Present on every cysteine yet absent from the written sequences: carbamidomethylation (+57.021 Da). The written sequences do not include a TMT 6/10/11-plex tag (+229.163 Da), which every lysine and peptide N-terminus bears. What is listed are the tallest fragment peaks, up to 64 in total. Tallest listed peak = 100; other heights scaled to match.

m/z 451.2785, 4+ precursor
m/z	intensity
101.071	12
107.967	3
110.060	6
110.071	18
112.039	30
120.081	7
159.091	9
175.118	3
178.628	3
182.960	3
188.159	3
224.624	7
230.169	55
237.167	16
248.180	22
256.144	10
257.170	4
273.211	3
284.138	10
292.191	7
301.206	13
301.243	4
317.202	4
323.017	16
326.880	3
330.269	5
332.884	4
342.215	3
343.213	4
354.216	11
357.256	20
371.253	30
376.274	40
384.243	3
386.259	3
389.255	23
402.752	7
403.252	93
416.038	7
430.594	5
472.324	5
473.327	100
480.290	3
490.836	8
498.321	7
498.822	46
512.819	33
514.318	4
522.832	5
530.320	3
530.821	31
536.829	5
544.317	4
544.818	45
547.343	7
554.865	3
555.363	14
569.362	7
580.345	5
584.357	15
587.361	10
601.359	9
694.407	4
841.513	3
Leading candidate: AM[Oxidation]KPWIQPK (confidence 99%)
Mods: oxidation on M2
Theoretical neutral mass: 1801.0893 Da
Error: -2.4 ppm
Share of listed intensity explained: 45%
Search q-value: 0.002
From protein: Alpha-S2-casein (CSN1S2, P02663)
Order not fixed by the main ion series: M2-K3, P4-W5
Ion assignments: [(101.071, "immonium Q"), (159.091, "immonium W"), (230.169, "cleaved tag"), (237.167, "y2++"), (273.211, "a1"), (301.206, "b1"), (376.274, "y1"), (384.243, "b2-CH4SO"), (403.252, "b3++"), (473.327, "y2"), (544.818, "b5++"), (584.357, "y3-NH3"), (601.359, "b6++")]

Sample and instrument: The sample originates from Mus musculus. Experimental condition: material: CD4+ T cell blasts; extract: streptavidin affinity purification; mixed: p110δ-AviTag vs control pull-down, unstimulated vs TCR-stimulated. Digestion: trypsin. Data were collected with HCD fragmentation on Q Exactive Plus.